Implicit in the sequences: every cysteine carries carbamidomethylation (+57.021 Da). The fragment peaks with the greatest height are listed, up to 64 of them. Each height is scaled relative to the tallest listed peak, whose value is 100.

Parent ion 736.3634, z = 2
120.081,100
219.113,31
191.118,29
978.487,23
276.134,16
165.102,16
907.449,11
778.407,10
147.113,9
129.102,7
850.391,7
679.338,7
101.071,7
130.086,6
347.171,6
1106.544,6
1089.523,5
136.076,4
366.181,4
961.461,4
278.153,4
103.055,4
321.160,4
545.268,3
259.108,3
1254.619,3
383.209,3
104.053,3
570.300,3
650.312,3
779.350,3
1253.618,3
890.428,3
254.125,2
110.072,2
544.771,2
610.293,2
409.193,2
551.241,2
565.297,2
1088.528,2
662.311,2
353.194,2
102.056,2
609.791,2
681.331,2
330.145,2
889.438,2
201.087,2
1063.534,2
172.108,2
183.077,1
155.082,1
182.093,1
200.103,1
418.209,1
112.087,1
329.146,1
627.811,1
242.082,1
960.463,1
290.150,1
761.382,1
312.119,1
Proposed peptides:
1. FAFQAEVNRMMK (0.99)
Error: +0.7 ppm; Bond coverage: 9 of 11; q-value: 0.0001; Protein match: Endoplasmin (Hsp90b1, P08113); Measured neutral mass: 1470.712 Da; Residues whose order the peaks leave open: F1-A2, A5-E6
Explained peaks: 147.113: y1+; 278.153: y2+; 409.193: y3+; 565.297: y4+; 679.338: y5+; 778.407: y6+; 978.487: y8+; 1106.544: y9+; 1253.618: y10+; 219.113: b2+; 366.181: b3+; 1063.534: b9+; 129.102: y1-H2O+; 130.086: y1-NH3+; 662.311: y5-NH3+; 761.382: y6-NH3+; 890.428: y7-NH3+; 961.461: y8-NH3+; 1088.528: y9-H2O+; 1089.523: y9-NH3+; 544.771: y9-H2O++; 545.268: y9-NH3++; 191.118: a2+; 172.108: int(QA-CO); 183.077: int(AE-H2O); 200.103: int(QA); 201.087: int(AE); 276.134: int(FQ); 329.146: int(QAE); 347.171: int(AFQ); 418.209: int(AFQA); 101.071: immonium Q; 102.056: immonium E; 104.053: immonium M; 112.087: immonium R-NH3; 120.081: immonium F; 1254.619: y10+ M+1

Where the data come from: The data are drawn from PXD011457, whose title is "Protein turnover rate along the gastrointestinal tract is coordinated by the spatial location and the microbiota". The biological material was derived from Mus musculus. Proteins were cut into peptides with trypsin. Spectra were acquired by HCD fragmentation.